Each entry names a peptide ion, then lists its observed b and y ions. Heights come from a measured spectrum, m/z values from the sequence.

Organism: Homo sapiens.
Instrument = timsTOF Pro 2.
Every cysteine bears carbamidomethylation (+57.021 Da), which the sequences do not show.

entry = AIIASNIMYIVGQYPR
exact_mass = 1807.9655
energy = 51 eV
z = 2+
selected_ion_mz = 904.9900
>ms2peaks
272.172: 37 [y2]
298.213: 31 [b3]
369.250: 22 [b4]
435.235: 100 [y3]
456.282: 45 [b5]
563.294: 38 [y4]
570.325: 69 [b6]
620.315: 50 [y5]
683.409: 33 [b7]
719.383: 71 [y6]
814.449: 22 [b8]
832.468: 57 [y7]
995.531: 80 [y8]
1126.571: 66 [y9]
1239.655: 34 [y10]
1353.698: 23 [y11]
1440.730: 23 [y12]
1511.767: 53 [y13]
1624.852: 23 [y14]

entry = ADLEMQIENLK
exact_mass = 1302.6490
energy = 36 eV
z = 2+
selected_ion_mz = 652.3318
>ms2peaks
260.197: 2 [y2]
300.155: 30 [b3]
374.240: 44 [y3]
429.198: 14 [b4]
503.282: 46 [y4]
560.238: 9 [b5]
616.366: 96 [y5]
688.297: 16 [b6]
744.425: 100 [y6]
801.381: 6 [b7]
875.466: 85 [y7]
930.424: 3 [b8]
1004.508: 75 [y8]
1044.467: 10 [b9]
1117.592: 15 [y9]
1232.619: 8 [y10]

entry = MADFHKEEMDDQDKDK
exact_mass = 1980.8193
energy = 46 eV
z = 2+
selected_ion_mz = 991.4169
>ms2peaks
262.140: 94 [y2]
390.235: 83 [y3]
505.262: 76 [y4]
602.239: 73 [b5]
633.320: 48 [y5]
730.334: 90 [b6]
748.347: 99 [y6]
859.377: 100 [b7]
863.374: 41 [y7]
988.419: 31 [b8]
994.415: 28 [y8]
1119.460: 58 [b9]
1123.457: 57 [y9]
1252.500: 44 [y10]
1349.514: 51 [b11]
1380.595: 53 [y11]
1592.599: 29 [b13]

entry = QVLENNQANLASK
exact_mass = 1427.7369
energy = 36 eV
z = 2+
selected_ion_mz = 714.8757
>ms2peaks
228.134: 28 [b2]
470.261: 100 [b4]
603.346: 55 [y6]
845.448: 55 [y8]
959.490: 45 [y9]
1088.533: 42 [y10]
1201.617: 35 [y11]

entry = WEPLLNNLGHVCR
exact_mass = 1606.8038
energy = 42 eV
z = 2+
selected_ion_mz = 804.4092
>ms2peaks
316.129: 68 [b2]
413.182: 51 [b3]
526.266: 11 [b4]
571.277: 100 [y4]
628.298: 47 [y5]
639.350: 33 [b5]
741.382: 57 [y6]
855.425: 43 [y7]
969.468: 64 [y8]
980.520: 63 [b8]
1082.552: 69 [y9]
1195.636: 71 [y10]
1273.669: 13 [b11]
1292.689: 72 [y11]

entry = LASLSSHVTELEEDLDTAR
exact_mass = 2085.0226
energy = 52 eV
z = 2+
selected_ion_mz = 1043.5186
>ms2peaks
347.204: 40 [y3]
472.277: 11 [b5]
575.315: 90 [y5]
696.367: 100 [b7]
795.436: 37 [b8]
819.384: 44 [y7]
896.484: 50 [b9]
948.427: 68 [y8]
1061.511: 26 [y9]
1138.610: 28 [b11]
1190.554: 26 [y10]
1267.653: 19 [b12]
1291.601: 29 [y11]
1390.670: 25 [y12]

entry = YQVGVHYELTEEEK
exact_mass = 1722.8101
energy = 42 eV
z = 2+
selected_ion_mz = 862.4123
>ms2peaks
292.129: 78 [b2]
448.219: 50 [b4]
534.241: 52 [y4]
547.287: 53 [b5]
635.288: 21 [y5]
684.346: 63 [b6]
748.372: 79 [y6]
847.410: 52 [b7]
877.415: 82 [y7]
1040.478: 98 [y8]
1089.536: 32 [b9]
1177.537: 100 [y9]
1276.606: 68 [y10]
1319.627: 9 [b11]
1448.669: 56 [b12]

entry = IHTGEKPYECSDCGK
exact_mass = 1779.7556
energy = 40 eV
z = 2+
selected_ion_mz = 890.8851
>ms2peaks
352.198: 81 [b3]
479.192: 73 [y4]
538.262: 62 [b5]
666.357: 100 [b6]
726.255: 91 [y6]
855.297: 78 [y7]
1115.413: 83 [y9]
1243.508: 76 [y10]

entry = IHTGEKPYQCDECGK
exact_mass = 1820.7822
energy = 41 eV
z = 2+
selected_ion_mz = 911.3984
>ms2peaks
352.198: 51 [b3]
493.208: 69 [y4]
538.262: 100 [b5]
666.357: 61 [b6]
768.265: 39 [y6]
926.473: 80 [b8]
1054.532: 33 [b9]
1059.387: 45 [y8]
1156.440: 76 [y9]
1458.632: 24 [b12]
1618.662: 34 [b13]

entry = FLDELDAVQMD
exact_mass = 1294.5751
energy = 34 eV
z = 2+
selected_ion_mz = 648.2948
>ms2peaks
261.160: 72 [b2]
376.187: 88 [b3]
393.144: 40 [y3]
505.229: 68 [b4]
618.313: 84 [b5]
733.340: 100 [b6]
791.360: 56 [y7]
804.377: 90 [b7]
903.446: 46 [b8]
1031.504: 56 [b9]

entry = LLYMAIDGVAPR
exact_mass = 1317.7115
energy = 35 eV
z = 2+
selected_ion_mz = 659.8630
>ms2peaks
343.209: 74 [y3]
390.239: 57 [b3]
442.277: 46 [y4]
499.299: 100 [y5]
592.316: 43 [b5]
614.326: 87 [y6]
727.410: 84 [y7]
798.447: 62 [y8]
929.487: 99 [y9]
1092.551: 91 [y10]
1205.635: 11 [y11]

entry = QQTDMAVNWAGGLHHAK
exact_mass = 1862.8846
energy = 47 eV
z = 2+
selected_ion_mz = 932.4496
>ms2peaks
355.209: 54 [y3]
358.172: 52 [b3]
492.268: 44 [y4]
605.352: 68 [y5]
662.373: 35 [y6]
675.277: 55 [b6]
719.395: 83 [y7]
774.345: 34 [b7]
790.432: 39 [y8]
888.388: 100 [b8]
976.511: 19 [y9]
1090.554: 35 [y10]
1145.504: 38 [b10]
1189.623: 54 [y11]
1260.660: 30 [y12]
1391.700: 38 [y13]